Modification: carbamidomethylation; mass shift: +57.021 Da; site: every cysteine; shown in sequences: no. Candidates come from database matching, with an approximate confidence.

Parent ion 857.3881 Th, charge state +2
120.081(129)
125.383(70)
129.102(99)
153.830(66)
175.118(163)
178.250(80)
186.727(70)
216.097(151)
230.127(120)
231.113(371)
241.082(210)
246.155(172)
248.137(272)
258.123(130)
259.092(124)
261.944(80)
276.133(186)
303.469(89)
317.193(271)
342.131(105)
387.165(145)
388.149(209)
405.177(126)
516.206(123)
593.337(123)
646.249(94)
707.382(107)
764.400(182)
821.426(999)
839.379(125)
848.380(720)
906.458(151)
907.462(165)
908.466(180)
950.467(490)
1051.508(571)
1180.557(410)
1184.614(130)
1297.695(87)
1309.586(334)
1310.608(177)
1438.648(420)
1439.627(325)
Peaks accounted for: 175.118 -> y1, 246.155 -> y2, 317.193 -> y3, 593.337 -> y5, 707.382 -> y6, 764.400 -> y7, 821.426 -> y8, 950.467 -> y9, 1051.508 -> y10, 1180.557 -> y11, 1309.586 -> y12, 1438.648 -> y13, 276.133 -> b2, 405.177 -> b3, 258.123 -> b2-H2O, 387.165 -> b3-H2O, 388.149 -> b3-NH3, 516.206 -> b4-H2O, 248.137 -> a2, 848.380 -> prec-H2O++, 241.082 -> internal EE-H2O, 259.092 -> internal EE, 120.081 -> Imm-F
Candidates, best first:
  QFEEETEGGNYIAAR: confident
Modifications: none; Chemical formula: C73H108N20O28; Mass error: -1.5 ppm; Bonds covered: 12 of 14; Protein: Septation ring formation regulator EzrA (ezrA, A0ABN3ZBP9); Residues: 181-195

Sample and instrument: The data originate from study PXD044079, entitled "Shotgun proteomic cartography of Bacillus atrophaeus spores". The material is from Bacillus atrophaeus ATCC 9372. Sample details: strain: ATCC 9372; material: spores; extract: SDS-PAGE single band, trypsin digest. The digest was prepared with trypsin. MS instrument: Q Exactive HF.